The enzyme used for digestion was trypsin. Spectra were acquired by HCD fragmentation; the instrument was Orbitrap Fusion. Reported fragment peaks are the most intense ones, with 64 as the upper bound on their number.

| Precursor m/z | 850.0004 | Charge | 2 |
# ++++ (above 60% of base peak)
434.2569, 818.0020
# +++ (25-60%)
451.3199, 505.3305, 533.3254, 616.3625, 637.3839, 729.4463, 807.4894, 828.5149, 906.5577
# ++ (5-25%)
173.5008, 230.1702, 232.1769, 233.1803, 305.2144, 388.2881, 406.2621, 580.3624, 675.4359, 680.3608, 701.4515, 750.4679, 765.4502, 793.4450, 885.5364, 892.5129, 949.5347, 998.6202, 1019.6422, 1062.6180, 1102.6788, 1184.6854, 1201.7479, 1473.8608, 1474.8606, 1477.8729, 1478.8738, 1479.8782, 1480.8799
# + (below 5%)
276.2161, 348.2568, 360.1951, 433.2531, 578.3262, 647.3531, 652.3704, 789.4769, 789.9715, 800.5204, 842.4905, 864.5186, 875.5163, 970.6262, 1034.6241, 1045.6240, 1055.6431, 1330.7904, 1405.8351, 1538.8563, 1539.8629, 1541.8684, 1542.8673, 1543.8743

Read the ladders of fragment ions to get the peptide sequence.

The precursor ion at m/z 850.0004 carries charge 2+, so its neutral mass is 1697.986 Da.

y series, read from the C-terminus, beginning at water plus a proton (19.018):
y1 451.3199: +432.3021 = K(+304.21)
y2 580.3624: +129.0425 = E
y3 637.3839: +57.0215 = G
y4 750.4679: +113.0840 = L/I
y5 807.4894: +57.0215 = G
y6 906.5577: +99.0683 = V
y7 1019.6422: +113.0845 = L/I
What is left from the last y ion to MH+: 679.35 = a gap (residues unknown)

Reading the b ions from the N-terminus, with a proton (1.007) as the start:
b1 434.2569: +433.2496 = E with the terminal +304.21
b2 533.3254: +99.0685 = V
b3 680.3608: +147.0354 = M(+15.99)
b4 793.4450: +113.0842 = L/I
b5 892.5129: +99.0679 = V
b6 949.5347: +57.0218 = G
b7 1062.6180: +113.0833 = L/I
From the final b ion to the whole peptide (MH+ minus water): 618.36 = possibly K(+304.21) + W

Spectrum assigned to [TMTpro]-EVM[Oxidation]IVGIGEK[TMTpro] (calc. 1697.988 Da). These steps cannot tell L from I.

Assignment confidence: 0.99
Ion assignments: tag ion = 305.2144, int(VM[Oxidation]I) = 360.1951, a1 = 406.2621, b1 = 434.2569, y1 = 451.3199, a2 = 505.3305, b2 = 533.3254, y2 = 580.3624, b3-CH4SO = 616.3625, y3 = 637.3839, a3 = 652.3704, b3 = 680.3608, b4-CH4SO = 729.4463, y4 = 750.4679, a4 = 765.4502, y5-H2O = 789.4769, b4 = 793.4450, y5 = 807.4894, parent-CH4SO++ = 818.0020, b5-CH4SO = 828.5149, a5 = 864.5186, b6-CH4SO = 885.5364, b5 = 892.5129, y6 = 906.5577, b6 = 949.5347, b7-CH4SO = 998.6202, y7 = 1019.6422, a7 = 1034.6241, b8-CH4SO = 1055.6431, b7 = 1062.6180, y8-CH4SO = 1102.6788, b9-CH4SO = 1184.6854, y9-CH4SO = 1201.7479